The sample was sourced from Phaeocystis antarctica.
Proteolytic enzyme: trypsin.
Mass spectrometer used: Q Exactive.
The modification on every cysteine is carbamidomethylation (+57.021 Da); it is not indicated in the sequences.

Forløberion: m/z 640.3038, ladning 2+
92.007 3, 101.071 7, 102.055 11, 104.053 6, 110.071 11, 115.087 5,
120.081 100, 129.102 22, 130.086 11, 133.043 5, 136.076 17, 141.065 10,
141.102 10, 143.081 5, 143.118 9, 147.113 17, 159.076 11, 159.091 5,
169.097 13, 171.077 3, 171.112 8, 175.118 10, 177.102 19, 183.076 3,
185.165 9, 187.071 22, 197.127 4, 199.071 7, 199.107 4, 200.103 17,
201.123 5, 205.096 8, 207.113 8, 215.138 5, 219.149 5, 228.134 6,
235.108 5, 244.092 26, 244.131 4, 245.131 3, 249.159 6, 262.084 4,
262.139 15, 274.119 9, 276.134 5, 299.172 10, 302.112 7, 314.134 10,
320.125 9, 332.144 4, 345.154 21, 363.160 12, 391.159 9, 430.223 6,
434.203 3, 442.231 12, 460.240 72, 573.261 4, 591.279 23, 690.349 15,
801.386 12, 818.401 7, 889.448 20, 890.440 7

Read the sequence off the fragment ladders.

Given a precursor m/z of 640.3038 and a charge of 2+, the neutral mass equals 1278.593 Da.

We read the y series from the C-terminus, starting from water plus a proton (19.018):
y1 147.113: +128.095 = K
y2 262.139: +115.026 = D
y4 460.240: +198.101 = a mass that would fit P + T
y5 591.279: +131.039 = M
y6 690.349: +99.070 = V
y7 818.401: +128.052 = Q
y8 889.448: +71.047 = A
Whole peptide (MH+) minus the last y ion: 390.15 = unidentified residues

b ions in order from the N-terminus, measured from a proton (1.007):
b? 187.071: +186.064 = a mass that would fit W, or A + D, or E + G
b? 244.092: +57.021 = G
b? 391.159: +147.067 = F

Putting the steps together: <186.064>GFAQVM<198.101>DK. This is not a full sequence.

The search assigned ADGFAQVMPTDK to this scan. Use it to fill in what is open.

AD weighs 186.064, for the gap of 186.064.
PT weighs 198.100, for the gap of 198.101.
The whole peptide comes to 1278.591 Da, against 1278.593 measured.

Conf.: 0.99
Fragment matches: 101.071 Imm-Q; 104.053 Imm-M; 120.081 Imm-F; 129.102 y1-H2O; 130.086 y1-NH3; 147.113 y1; 159.076 a2; 171.112 int. PT-CO; 177.102 int. GF-CO; 187.071 b2; 199.107 int. PT; 200.103 int. AQ; 205.096 int. GF; 228.134 int. QV; 244.092 b3; 244.131 y2-H2O; 262.139 y2; 276.134 int. GFA; 299.172 int. AQV; 314.134 int. PTD; 320.125 int. DGF; 391.159 b4; 442.231 y4-H2O; 460.240 y4; 591.279 y5; 690.349 y6; 801.386 y7-NH3; 818.401 y7; 889.448 y8